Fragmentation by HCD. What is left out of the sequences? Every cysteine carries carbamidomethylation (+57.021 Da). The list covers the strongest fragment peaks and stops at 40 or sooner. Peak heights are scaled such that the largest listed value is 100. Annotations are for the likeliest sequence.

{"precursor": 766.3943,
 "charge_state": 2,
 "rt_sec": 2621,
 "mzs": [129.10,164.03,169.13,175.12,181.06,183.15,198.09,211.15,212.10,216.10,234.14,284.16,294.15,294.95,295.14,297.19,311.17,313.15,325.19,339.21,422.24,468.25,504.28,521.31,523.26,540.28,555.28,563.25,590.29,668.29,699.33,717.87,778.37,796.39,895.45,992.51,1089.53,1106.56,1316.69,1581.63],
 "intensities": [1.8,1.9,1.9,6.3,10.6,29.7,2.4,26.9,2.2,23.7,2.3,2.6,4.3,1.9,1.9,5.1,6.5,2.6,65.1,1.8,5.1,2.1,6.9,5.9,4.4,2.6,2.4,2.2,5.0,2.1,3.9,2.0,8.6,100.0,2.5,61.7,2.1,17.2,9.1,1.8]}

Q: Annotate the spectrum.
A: 234.14 y2 | 468.25 y4 | 555.28 y5 | 699.33 y7 | 796.39 y8 | 895.45 y9 | 992.51 y10 | 1106.56 y11 | 1316.69 y13 | 216.10 b2 | 313.15 b3 | 540.28 b5 | 129.10 y1-H2O | 778.37 y8-H2O | 1089.53 y11-NH3 | 198.09 b2-H2O | 295.14 b3-H2O | 523.26 b5-NH3 | 183.15 PL-CO internal | 211.15 PL internal | 212.10 NP internal | 311.17 NPV internal | 325.19 PLN internal | 339.21 QPL internal | 422.24 PLNP internal | 521.31 PLNPV internal | 563.25 PGSSSF internal

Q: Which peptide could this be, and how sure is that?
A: SQPLNPVPGSSSFSK
Assignment confidence: very strong
Other contenders: nothing close

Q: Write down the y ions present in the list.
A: y2, y4, y5, y7, y8, y9, y10, y11 and y13.

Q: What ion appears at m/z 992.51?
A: m/z 992.51 = y10; the last 10 residues (PVPGSSSFSK), charge 1+.